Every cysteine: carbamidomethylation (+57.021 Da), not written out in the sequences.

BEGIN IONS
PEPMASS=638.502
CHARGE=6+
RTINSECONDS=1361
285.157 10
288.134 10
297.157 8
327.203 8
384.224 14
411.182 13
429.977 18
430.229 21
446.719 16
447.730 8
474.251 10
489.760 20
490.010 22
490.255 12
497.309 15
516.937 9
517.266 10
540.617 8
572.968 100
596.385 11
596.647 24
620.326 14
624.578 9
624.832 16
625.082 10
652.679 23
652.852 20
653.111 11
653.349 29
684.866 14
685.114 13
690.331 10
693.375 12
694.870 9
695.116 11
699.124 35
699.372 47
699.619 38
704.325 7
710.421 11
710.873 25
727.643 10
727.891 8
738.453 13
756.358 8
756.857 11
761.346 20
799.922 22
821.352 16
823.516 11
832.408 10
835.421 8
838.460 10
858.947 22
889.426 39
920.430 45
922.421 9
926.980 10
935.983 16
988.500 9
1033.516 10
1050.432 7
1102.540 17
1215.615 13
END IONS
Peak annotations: 710.873 -> y13++, 474.251 -> y13+++, 516.937 -> y14+++ +Q, 540.617 -> y15+++ +A, 858.947 -> y16++ +P, 572.968 -> y16+++, 596.647 -> y17+++ +A, 620.326 -> y18+++ +A, 652.679 -> y19+++ +P, 411.182 -> b5++, 920.430 -> b6 +V, 1033.516 -> b7 +L, 517.266 -> b7++, 935.983 -> b15++, 926.980 -> b15-H2O++, 297.157 -> internal-PAQ
Assignment: VHK(+226.08)DDVLGQLNRPATPAAPAQPAGPRPNAAREER (possible, 40%)
Measured neutral mass: 3824.968 Da

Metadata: organism=Myxococcus xanthus. Sample details: material: cells; treatment: biotin 100 µM and cephalexin 35 µg/ml; time: 4 h; medium: 1% CTT liquid medium; extract: streptavidin enrichment of biotinylated proteins, on-bead tryptic digest. The protease used was trypsin. MS instrument: Orbitrap Exploris 480 | fragmentation: HCD.